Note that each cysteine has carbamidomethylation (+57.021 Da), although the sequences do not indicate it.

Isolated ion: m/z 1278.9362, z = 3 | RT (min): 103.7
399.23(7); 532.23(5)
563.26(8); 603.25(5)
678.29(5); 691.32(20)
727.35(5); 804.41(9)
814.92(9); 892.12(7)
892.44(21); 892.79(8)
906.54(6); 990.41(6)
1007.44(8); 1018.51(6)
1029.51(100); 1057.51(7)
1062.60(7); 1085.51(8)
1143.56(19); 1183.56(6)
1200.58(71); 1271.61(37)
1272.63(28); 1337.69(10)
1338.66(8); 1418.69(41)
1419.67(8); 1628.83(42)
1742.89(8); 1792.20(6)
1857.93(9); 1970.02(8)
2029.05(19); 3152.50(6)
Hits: {"SMMQSLSQNPDLAAQMMLNNPLFAGNPQLQEQMR selected as M+1": "90%"}
Mods: none
Matched intensity: 68%
Species: Homo sapiens
Peaks accounted for:
399.23(7) = ?; 532.23(5) = ?
563.26(8) = y4; 603.25(5) = ?
678.29(5) = b6; 691.32(20) = y5
727.35(5) = ?; 804.41(9) = y6
814.92(9) = y14++; 892.12(7) = ?
892.44(21) = ?; 892.79(8) = ?
906.54(6) = ?; 990.41(6) = b9-NH3
1007.44(8) = b9; 1018.51(6) = ?
1029.51(100) = y8; 1057.51(7) = ?
1062.60(7) = ?; 1085.51(8) = ?
1143.56(19) = y9; 1183.56(6) = y10-NH3
1200.58(71) = y10; 1271.61(37) = y11
1272.63(28) = ?; 1337.69(10) = ?
1338.66(8) = ?; 1418.69(41) = y12
1419.67(8) = ?; 1628.83(42) = y14
1742.89(8) = y15; 1792.20(6) = ?
1857.93(9) = ?; 1970.02(8) = y17
2029.05(19) = ?; 3152.50(6) = ?

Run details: Sample: Homo sapiens. Conditions of this sample: material: lung tissue; clinical group: lung adenocarcinoma tumor; method: nanoLC-MS/MS, Q Exactive Plus, data-dependent, label-free. Proteins were digested with trypsin. The technique used to fragment the peptides was HCD.